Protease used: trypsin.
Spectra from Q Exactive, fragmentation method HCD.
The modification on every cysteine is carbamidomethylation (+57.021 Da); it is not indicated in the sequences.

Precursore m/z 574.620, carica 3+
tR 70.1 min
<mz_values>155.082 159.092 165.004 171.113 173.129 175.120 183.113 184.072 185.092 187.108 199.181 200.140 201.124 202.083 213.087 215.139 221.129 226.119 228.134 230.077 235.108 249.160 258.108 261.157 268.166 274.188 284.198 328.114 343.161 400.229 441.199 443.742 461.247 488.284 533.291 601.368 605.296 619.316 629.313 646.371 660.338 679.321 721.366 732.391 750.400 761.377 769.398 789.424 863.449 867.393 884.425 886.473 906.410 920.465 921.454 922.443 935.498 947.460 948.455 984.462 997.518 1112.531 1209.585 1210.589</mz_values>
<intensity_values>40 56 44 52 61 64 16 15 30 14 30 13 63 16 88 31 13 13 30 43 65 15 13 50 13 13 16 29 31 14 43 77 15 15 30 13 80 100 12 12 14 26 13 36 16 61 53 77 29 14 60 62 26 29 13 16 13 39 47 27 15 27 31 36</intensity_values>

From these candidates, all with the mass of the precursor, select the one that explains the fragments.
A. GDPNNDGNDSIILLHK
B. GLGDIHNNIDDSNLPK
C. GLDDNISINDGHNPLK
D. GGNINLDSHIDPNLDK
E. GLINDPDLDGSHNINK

E fits best.

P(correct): 99%
Ions assigned:
171.113  b2
261.157  y2
284.198  b3
488.284  y4
605.296  y11++
769.398  y7
867.393  y8-NH3
884.425  y8
997.518  y9
1112.531  y10
1209.585  y11
1210.589  y11 iso1